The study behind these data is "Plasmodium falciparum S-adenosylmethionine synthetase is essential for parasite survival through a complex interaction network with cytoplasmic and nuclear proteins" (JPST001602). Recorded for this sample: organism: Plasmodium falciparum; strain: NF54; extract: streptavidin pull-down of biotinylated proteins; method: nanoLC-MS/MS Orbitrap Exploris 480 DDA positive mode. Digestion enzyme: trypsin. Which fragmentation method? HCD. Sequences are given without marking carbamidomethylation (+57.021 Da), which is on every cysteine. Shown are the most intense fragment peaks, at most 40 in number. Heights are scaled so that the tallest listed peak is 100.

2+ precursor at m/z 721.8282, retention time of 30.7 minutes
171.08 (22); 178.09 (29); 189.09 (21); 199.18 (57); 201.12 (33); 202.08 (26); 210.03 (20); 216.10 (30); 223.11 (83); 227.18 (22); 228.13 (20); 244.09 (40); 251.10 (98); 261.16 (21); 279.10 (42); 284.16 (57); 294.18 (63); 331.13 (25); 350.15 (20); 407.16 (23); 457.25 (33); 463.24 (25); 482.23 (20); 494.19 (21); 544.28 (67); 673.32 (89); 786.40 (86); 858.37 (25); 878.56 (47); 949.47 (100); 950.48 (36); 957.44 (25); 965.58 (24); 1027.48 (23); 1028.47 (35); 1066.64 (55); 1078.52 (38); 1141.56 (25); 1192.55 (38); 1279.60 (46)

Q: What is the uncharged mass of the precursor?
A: 1441.642 Da [(m/z − 1.00728) × 2].

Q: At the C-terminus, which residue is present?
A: Lysine, i.e. K.

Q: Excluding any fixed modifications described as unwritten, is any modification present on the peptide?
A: Nope.

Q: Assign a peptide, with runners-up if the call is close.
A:
1. YSNEYIESYFK 99%

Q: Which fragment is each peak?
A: SN internal (202.08) | NE-CO internal (216.10) | a2 (223.11) | NE internal (244.09) | b2 (251.10) | y2 (294.18) | SNE internal (331.13) | NEY internal (407.16) | y3 (457.25) | b4 (494.19) | y4 (544.28) | y5 (673.32) | y6 (786.40) | y7 (949.47) | y8 (1078.52) | y9 (1192.55) | y10 (1279.60)

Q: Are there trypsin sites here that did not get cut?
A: No.

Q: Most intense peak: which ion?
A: The m/z 949.47 peak is y7, meaning the last 7 residues (YIESYFK), charge 1+.

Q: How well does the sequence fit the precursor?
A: The error is +1.2 ppm relative to the theoretical m/z of 721.8274.

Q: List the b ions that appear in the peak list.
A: b2 and b4.